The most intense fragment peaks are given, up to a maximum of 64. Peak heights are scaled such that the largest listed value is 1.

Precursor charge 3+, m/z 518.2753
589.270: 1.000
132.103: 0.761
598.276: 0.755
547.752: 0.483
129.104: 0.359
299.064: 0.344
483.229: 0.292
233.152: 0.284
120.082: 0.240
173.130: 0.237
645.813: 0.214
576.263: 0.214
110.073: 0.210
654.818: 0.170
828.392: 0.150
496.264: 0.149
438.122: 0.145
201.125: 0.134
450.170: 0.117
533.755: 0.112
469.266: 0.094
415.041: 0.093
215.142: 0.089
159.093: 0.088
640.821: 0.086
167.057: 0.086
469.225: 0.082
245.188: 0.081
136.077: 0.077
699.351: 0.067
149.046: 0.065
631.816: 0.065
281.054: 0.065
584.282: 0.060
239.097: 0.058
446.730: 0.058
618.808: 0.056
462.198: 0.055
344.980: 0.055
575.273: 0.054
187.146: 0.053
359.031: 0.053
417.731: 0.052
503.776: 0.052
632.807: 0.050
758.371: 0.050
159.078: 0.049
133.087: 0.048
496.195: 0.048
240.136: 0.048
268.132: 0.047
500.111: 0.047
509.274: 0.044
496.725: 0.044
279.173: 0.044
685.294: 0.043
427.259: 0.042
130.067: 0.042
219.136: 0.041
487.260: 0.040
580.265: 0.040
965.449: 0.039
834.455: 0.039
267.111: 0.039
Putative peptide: REQGVEEHETLLL
Reliability: 99%
Competing matches: nothing close
Molecular formula: C66H109N19O24
Calculated monoisotopic mass: 1551.7893 Da
Error: +9.5 ppm
Share of listed intensity explained: 49%
Bond coverage: 7 of 12
Source protein: Talin-1 (TLN1, Q9Y490)
Location: 181-193
Species: Homo sapiens
Measured neutral mass: 1551.804 Da
Order not fixed by the main ion series: R1-E6
What each peak is: y1 132.103, y2 245.188, b6 699.351, b7 828.392, b8 965.449, b8^2+ 483.229, b9^2+ 547.752, b10^2+ 598.276, b11^2+ 654.818, b10-H2O^2+ 589.270, b11-H2O^2+ 645.813, internal TL-CO 187.146, internal TL 215.142, internal EH 267.111, imm(H) 110.073

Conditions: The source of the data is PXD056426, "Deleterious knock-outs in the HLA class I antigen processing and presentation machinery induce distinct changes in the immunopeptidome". The biological material was derived from Homo sapiens. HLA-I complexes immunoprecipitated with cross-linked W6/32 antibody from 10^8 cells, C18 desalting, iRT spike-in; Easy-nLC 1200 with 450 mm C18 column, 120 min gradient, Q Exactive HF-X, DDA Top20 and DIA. Conditions of this sample: strain: HAP1; material: cultured cells; extract: HLA class I immunopeptides (W6/32 immunoprecipitation). The experiment did not involve protease digestion of the sample. Method used for fragmentation: HCD.